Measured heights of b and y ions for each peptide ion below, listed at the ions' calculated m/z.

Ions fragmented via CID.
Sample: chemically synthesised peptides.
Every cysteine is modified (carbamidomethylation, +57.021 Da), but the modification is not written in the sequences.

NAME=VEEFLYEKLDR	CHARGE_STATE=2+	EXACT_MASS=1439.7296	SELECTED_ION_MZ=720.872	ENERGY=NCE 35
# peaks
(229.12, 0.11) b2
(290.15, 0.05) y2
(358.16, 0.13) b3
(403.23, 0.13) y3
(412.22, 0.03) y6²⁺
(468.76, 0.06) y7²⁺
(505.23, 0.09) b4
(531.32, 0.36) y4
(542.30, 0.23) y8²⁺
(606.82, 0.72) y9²⁺
(618.31, 0.07) b5
(660.37, 0.36) y5
(671.34, 0.30) y10²⁺
(781.38, 0.05) b6
(823.43, 1.00) y6
(910.42, 0.07) b7
(936.51, 0.52) y7
(1038.51, 0.05) b8
(1083.58, 0.30) y8
(1151.60, 0.06) b9
(1212.63, 0.26) y9
(1266.63, 0.22) b10
(1341.67, 0.02) y10
$$$$

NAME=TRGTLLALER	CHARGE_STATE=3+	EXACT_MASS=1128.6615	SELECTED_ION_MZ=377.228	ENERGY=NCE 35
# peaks
(158.09, 0.02) b3²⁺
(175.12, 0.09) y1
(209.13, 0.15) y3²⁺
(244.65, 0.53) y4²⁺
(258.16, 0.02) b2
(265.16, 0.04) b5²⁺
(301.19, 0.36) y5²⁺
(304.16, 0.35) y2
(315.18, 0.03) b3
(321.70, 0.95) b6²⁺
(357.22, 0.83) b7²⁺
(357.73, 0.83) y6²⁺
(408.25, 0.04) y7²⁺
(413.76, 0.26) b8²⁺
(416.23, 0.06) b4
(417.25, 0.69) y3
(436.76, 0.04) y8²⁺
(478.28, 0.06) b9²⁺
(488.28, 1.00) y4
(529.31, 0.35) b5
(601.37, 0.07) y5
(642.39, 0.24) b6
(713.43, 0.10) b7
(714.45, 0.05) y6
(826.51, 0.01) b8
(872.52, 0.01) y8
$$$$

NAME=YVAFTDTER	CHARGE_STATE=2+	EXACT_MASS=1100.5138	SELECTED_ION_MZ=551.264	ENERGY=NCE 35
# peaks
(175.12, 0.01) y1
(263.14, 0.36) b2
(304.16, 0.01) y2
(311.15, 0.01) y5²⁺
(334.18, 0.12) b3
(405.21, 0.02) y3
(420.20, 0.02) y7²⁺
(469.73, 0.01) y8²⁺
(481.24, 0.08) b4
(520.24, 0.08) y4
(582.29, 0.03) b5
(621.28, 0.23) y5
(697.32, 0.01) b6
(768.35, 0.24) y6
(798.37, 0.01) b7
(839.39, 1.00) y7
(927.41, 0.01) b8
(938.46, 0.01) y8
$$$$

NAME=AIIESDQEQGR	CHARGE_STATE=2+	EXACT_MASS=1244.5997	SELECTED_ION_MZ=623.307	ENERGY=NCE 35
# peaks
(175.12, 0.01) y1
(185.13, 0.04) b2
(232.14, 0.10) y2
(298.21, 0.12) b3
(309.15, 0.01) y5²⁺
(360.20, 0.11) y3
(366.67, 0.01) y6²⁺
(410.18, 0.01) y7²⁺
(427.26, 0.16) b4
(474.70, 0.02) y8²⁺
(489.24, 0.15) y4
(514.29, 0.07) b5
(531.25, 1.00) y9²⁺
(587.79, 0.02) y10²⁺
(617.30, 0.06) y5
(629.31, 0.01) b6
(732.33, 0.19) y6
(757.37, 0.08) b7
(819.36, 0.63) y7
(886.42, 0.08) b8
(948.40, 0.48) y8
(1014.47, 0.13) b9
(1061.49, 0.20) y9
(1071.50, 0.02) b10
$$$$

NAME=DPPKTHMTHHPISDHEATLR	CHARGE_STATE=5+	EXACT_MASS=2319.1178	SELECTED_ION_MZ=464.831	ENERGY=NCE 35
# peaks
(175.12, 0.17) y1
(195.13, 0.03) y3²⁺
(213.09, 0.11) b2
(219.62, 0.01) b4²⁺
(226.12, 0.03) b6³⁺
(230.65, 0.01) y4²⁺
(270.14, 0.01) b5²⁺
(281.14, 0.07) y7³⁺
(288.20, 0.08) y2
(295.17, 0.04) y5²⁺
(303.48, 0.01) b8³⁺
(310.14, 0.02) b3
(310.15, 0.02) y8³⁺
(338.67, 0.05) b6²⁺
(347.85, 0.03) y9³⁺
(349.17, 0.02) b9³⁺
(389.25, 0.33) y3
(394.85, 0.14) b10³⁺
(404.19, 0.03) b7²⁺
(454.72, 0.05) b8²⁺
(460.29, 0.03) y4
(464.73, 0.04) y8²⁺
(464.90, 0.04) b12³⁺
(471.57, 0.17) y12³⁺
(505.26, 0.30) y13³⁺
(521.27, 0.19) y9²⁺
(532.25, 0.23) b14³⁺
(548.94, 0.43) y14³⁺
(569.80, 1.00) y10²⁺
(577.94, 0.24) b15³⁺
(589.33, 0.42) y5
(591.78, 0.26) b10²⁺
(594.62, 0.06) y15³⁺
(620.95, 0.01) b16³⁺
(628.30, 0.24) y16³⁺
(638.33, 0.04) y11²⁺
(640.30, 0.03) b11²⁺
(644.63, 0.02) b17³⁺
(671.00, 0.04) y17³⁺
(676.34, 0.03) b6
(678.31, 0.01) b18³⁺
(696.85, 0.03) b12²⁺
(703.35, 0.04) y18³⁺
(706.86, 0.01) y12²⁺
(726.39, 0.04) y6
(735.70, 0.01) y19³⁺
(740.36, 0.11) b13²⁺
(757.38, 0.02) y13²⁺
(797.88, 0.04) b14²⁺
(807.38, 0.01) b7
(822.90, 0.01) y14²⁺
(841.42, 0.01) y7
(891.43, 0.01) y15²⁺
(908.43, 0.01) b8
(928.45, 0.02) y8
(966.44, 0.01) b17²⁺
(1041.53, 0.01) y9
(1045.49, 0.01) b9
(1138.59, 0.01) y10
$$$$

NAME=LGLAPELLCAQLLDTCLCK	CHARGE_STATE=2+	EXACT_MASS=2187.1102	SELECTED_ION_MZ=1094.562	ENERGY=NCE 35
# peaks
(307.14, 0.01) y2
(355.23, 0.04) b4
(420.23, 0.05) y3
(452.29, 0.01) b5
(580.26, 0.16) y4
(581.33, 0.12) b6
(611.30, 0.01) y10²⁺
(681.31, 0.40) y5
(694.41, 0.17) b7
(747.86, 0.01) y12²⁺
(796.33, 0.72) y6
(804.40, 0.03) y13²⁺
(807.50, 0.21) b8
(868.92, 0.02) y14²⁺
(909.42, 0.68) y7
(952.97, 0.44) y16²⁺
(967.53, 0.15) b9
(1009.51, 0.08) y17²⁺
(1022.50, 0.49) y8
(1038.02, 0.02) y18²⁺
(1038.57, 0.25) b10
(1150.56, 0.30) y9
(1166.62, 0.22) b11
(1221.60, 0.44) y10
(1279.71, 0.27) b12
(1381.63, 1.00) y11
(1392.79, 0.29) b13
(1494.71, 0.48) y12
(1507.82, 0.18) b14
(1607.80, 0.18) y13
(1608.87, 0.20) b15
(1736.84, 0.04) y14
(1768.90, 0.03) b16
(1833.89, 0.50) y15
(1881.98, 0.04) b17
(1904.93, 0.01) y16
$$$$

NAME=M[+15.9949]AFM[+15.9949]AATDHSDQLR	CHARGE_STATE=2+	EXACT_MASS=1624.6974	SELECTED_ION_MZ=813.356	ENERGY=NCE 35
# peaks
(288.20, 0.14) y2
(366.15, 0.19) b3
(416.26, 0.46) y3
(486.23, 0.01) y8²⁺
(513.18, 0.18) b4
(531.29, 0.15) y4
(584.22, 0.13) b5
(618.32, 0.46) y5
(630.79, 0.36) y11²⁺
(655.26, 0.16) b6
(669.76, 0.04) b12²⁺
(704.32, 0.93) y12²⁺
(739.84, 0.07) y13²⁺
(755.38, 1.00) y6
(756.31, 0.38) b7
(870.41, 0.63) y7
(871.33, 0.47) b8
(971.45, 0.75) y8
(1008.39, 0.21) b9
(1042.49, 0.76) y9
(1095.42, 0.09) b10
(1113.53, 0.75) y10
(1210.45, 0.29) b11
(1260.56, 0.31) y11
(1338.51, 0.16) b12
(1407.63, 0.04) y12
(1451.59, 0.13) b13
$$$$

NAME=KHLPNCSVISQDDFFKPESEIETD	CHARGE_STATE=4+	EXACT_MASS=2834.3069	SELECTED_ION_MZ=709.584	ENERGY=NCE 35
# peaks
(235.09, 0.16) y2
(266.16, 0.02) b2
(295.67, 0.01) b5²⁺
(350.52, 0.01) b9³⁺
(364.14, 0.07) y3
(375.69, 0.02) b6²⁺
(379.25, 0.10) b3
(379.53, 0.10) b10³⁺
(419.21, 0.09) b7²⁺
(422.22, 0.01) b11³⁺
(460.56, 0.14) b12³⁺
(468.74, 0.45) b8²⁺
(476.30, 0.02) b4
(477.22, 0.04) y4
(524.25, 0.02) y9²⁺
(525.28, 0.47) b9²⁺
(568.80, 0.09) b10²⁺
(590.34, 0.11) b5
(596.95, 0.08) b15³⁺
(597.78, 0.05) y10²⁺
(606.26, 0.02) y5
(632.83, 0.11) b11²⁺
(639.65, 0.12) b16³⁺
(671.31, 0.04) y11²⁺
(672.00, 0.27) b17³⁺
(690.34, 0.17) b12²⁺
(693.29, 0.12) y6
(715.01, 0.05) b18³⁺
(728.83, 0.02) y12²⁺
(747.85, 0.16) b13²⁺
(750.37, 0.02) b6
(786.34, 0.01) y13²⁺
(821.39, 0.20) b14²⁺
(822.34, 0.06) y7
(824.73, 0.92) b21³⁺
(837.40, 0.05) b7
(850.37, 0.03) y14²⁺
(893.89, 0.02) y15²⁺
(894.92, 0.44) b15²⁺
(901.43, 1.00) b23³⁺
(919.39, 0.13) y8
(936.47, 0.11) b8
(950.43, 0.04) y16²⁺
(958.97, 0.06) b16²⁺
(999.96, 0.05) y17²⁺
(1007.50, 0.03) b17²⁺
(1043.48, 0.01) y18²⁺
(1047.48, 0.04) y9
(1049.56, 0.05) b9
(1072.02, 0.01) b18²⁺
(1115.53, 0.01) b19²⁺
(1123.49, 0.01) y19²⁺
(1136.59, 0.01) b10
(1180.05, 0.18) b20²⁺
(1180.52, 0.18) y20²⁺
(1194.55, 0.01) y10
(1236.60, 0.01) b21²⁺
(1264.65, 0.01) b11
(1285.58, 0.01) y22²⁺
(1301.12, 0.01) b22²⁺
(1341.62, 0.01) y11
(1456.65, 0.01) y12
$$$$

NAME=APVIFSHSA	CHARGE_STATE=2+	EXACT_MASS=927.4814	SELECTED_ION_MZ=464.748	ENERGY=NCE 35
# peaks
(169.10, 0.22) b2
(177.09, 0.04) y2
(201.09, 0.02) y4²⁺
(268.17, 0.35) b3
(274.63, 0.01) y5²⁺
(314.15, 0.08) y3
(331.17, 0.01) y6²⁺
(376.71, 0.10) b7²⁺
(381.25, 0.56) b4
(401.18, 0.23) y4
(420.22, 0.46) b8²⁺
(429.23, 1.00) y8²⁺
(528.32, 0.13) b5
(548.25, 0.93) y5
(615.35, 0.02) b6
(661.33, 0.76) y6
(752.41, 0.08) b7
(760.40, 0.47) y7
(839.44, 0.02) b8
(857.45, 0.02) y8
$$$$

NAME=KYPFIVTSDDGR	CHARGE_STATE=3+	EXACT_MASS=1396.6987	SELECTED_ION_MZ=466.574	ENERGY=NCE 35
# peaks
(174.09, 0.01) y3²⁺
(175.12, 0.06) y1
(195.11, 0.01) b3²⁺
(232.14, 0.28) y2
(268.65, 0.01) b4²⁺
(275.12, 0.09) y5²⁺
(292.17, 0.05) b2
(325.64, 0.66) y6²⁺
(347.17, 0.14) y3
(374.72, 0.51) b6²⁺
(375.17, 0.80) y7²⁺
(389.22, 0.03) b3
(425.25, 0.90) b7²⁺
(462.19, 0.05) y4
(505.25, 0.03) y9²⁺
(526.28, 0.12) b9²⁺
(536.29, 0.13) b4
(549.23, 0.65) y5
(553.78, 0.05) y10²⁺
(583.79, 0.04) b10²⁺
(612.30, 0.03) b11²⁺
(635.31, 0.10) y11²⁺
(649.37, 0.72) b5
(650.27, 1.00) y6
(748.44, 0.38) b6
(749.34, 0.26) y7
(849.49, 0.05) b7
(862.43, 0.01) y8
(936.52, 0.01) b8
(1051.55, 0.01) b9
$$$$

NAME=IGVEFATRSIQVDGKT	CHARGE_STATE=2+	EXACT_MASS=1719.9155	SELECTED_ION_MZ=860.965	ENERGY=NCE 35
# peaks
(248.16, 0.01) y2
(270.18, 0.01) b3
(305.18, 0.14) y3
(399.22, 0.03) b4
(420.21, 0.16) y4
(424.23, 0.01) y8²⁺
(481.26, 0.01) b9²⁺
(502.28, 0.01) y9²⁺
(519.28, 0.11) y5
(537.80, 0.03) b10²⁺
(546.29, 0.04) b5
(588.32, 0.01) y11²⁺
(601.83, 0.09) b11²⁺
(617.33, 0.02) b6
(647.34, 0.10) y6
(651.36, 0.06) b12²⁺
(661.86, 0.07) y12²⁺
(708.88, 0.08) b13²⁺
(718.38, 0.03) b7
(726.38, 0.06) y13²⁺
(737.39, 0.07) b14²⁺
(760.42, 0.06) y7
(775.91, 0.05) y14²⁺
(801.44, 0.20) b15²⁺
(804.42, 0.13) y15²⁺
(847.45, 0.08) y8
(874.48, 0.22) b8
(961.51, 0.18) b9
(1003.55, 0.07) y9
(1074.59, 0.81) b10
(1104.60, 0.12) y10
(1175.64, 0.16) y11
(1202.65, 0.68) b11
(1301.72, 0.93) b12
(1322.71, 0.10) y12
(1416.75, 1.00) b13
(1451.75, 0.03) y13
(1473.77, 0.29) b14
(1550.82, 0.01) y14
(1601.86, 0.01) b15
(1607.84, 0.01) y15
$$$$

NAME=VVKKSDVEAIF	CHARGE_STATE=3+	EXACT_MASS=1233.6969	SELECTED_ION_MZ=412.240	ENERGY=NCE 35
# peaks
(166.09, 0.12) y1
(199.14, 0.01) b2
(228.17, 0.01) b4²⁺
(279.17, 0.01) y2
(327.24, 0.01) b3
(329.20, 0.01) b6²⁺
(350.21, 0.01) y3
(378.73, 0.01) b7²⁺
(443.26, 0.01) b8²⁺
(455.33, 0.01) b4
(478.77, 0.02) b9²⁺
(479.25, 0.02) y4
(518.79, 0.01) y9²⁺
(535.32, 1.00) b10²⁺
(542.37, 0.01) b5
(568.32, 0.01) y10²⁺
(578.32, 0.01) y5
(657.39, 0.02) b6
(693.35, 0.01) y6
(756.46, 0.01) b7
(885.50, 0.01) b8
(956.54, 0.01) b9
$$$$

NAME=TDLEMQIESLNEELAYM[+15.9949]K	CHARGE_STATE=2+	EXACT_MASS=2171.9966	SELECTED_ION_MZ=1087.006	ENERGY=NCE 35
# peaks
(330.17, 0.01) b3
(457.21, 0.25) y3
(459.21, 0.06) b4
(528.25, 0.33) y4
(563.78, 0.01) y9²⁺
(590.25, 0.05) b5
(607.29, 0.01) y10²⁺
(641.33, 0.16) y5
(718.31, 0.15) b6
(728.36, 0.02) y12²⁺
(770.38, 0.13) y6
(792.38, 0.01) y13²⁺
(831.39, 0.27) b7
(857.90, 0.05) y14²⁺
(899.42, 0.14) y7
(922.43, 0.06) y15²⁺
(960.43, 0.36) b8
(978.97, 0.04) y16²⁺
(1013.46, 0.84) y8
(1047.47, 0.13) b9
(1126.54, 0.20) y9
(1160.55, 0.21) b10
(1213.58, 0.80) y10
(1274.59, 0.06) b11
(1342.62, 1.00) y11
(1403.64, 0.13) b12
(1455.70, 0.44) y12
(1532.68, 0.12) b13
(1583.76, 0.25) y13
(1645.76, 0.26) b14
(1714.80, 0.17) y14
(1716.80, 0.31) b15
(1879.86, 0.14) b16
$$$$

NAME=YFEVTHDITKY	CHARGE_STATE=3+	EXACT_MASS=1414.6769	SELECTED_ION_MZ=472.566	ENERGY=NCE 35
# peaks
(182.08, 0.01) y1
(206.12, 0.01) y3²⁺
(310.18, 0.01) y2
(311.14, 0.14) b2
(320.17, 0.01) y5²⁺
(388.70, 0.03) y6²⁺
(389.18, 0.03) b6²⁺
(411.22, 0.01) y3
(439.22, 0.07) y7²⁺
(440.18, 0.02) b3
(446.70, 0.01) b7²⁺
(488.76, 0.12) y8²⁺
(503.24, 0.01) b8²⁺
(524.31, 0.01) y4
(539.25, 0.01) b4
(553.28, 1.00) y9²⁺
(553.76, 1.00) b9²⁺
(617.81, 0.02) b10²⁺
(626.81, 0.22) y10²⁺
(639.33, 0.02) y5
(640.30, 0.01) b5
(776.39, 0.01) y6
(777.36, 0.01) b6
(877.44, 0.01) y7
(892.38, 0.01) b7
(976.51, 0.01) y8
(1005.47, 0.01) b8
(1106.52, 0.01) b9
$$$$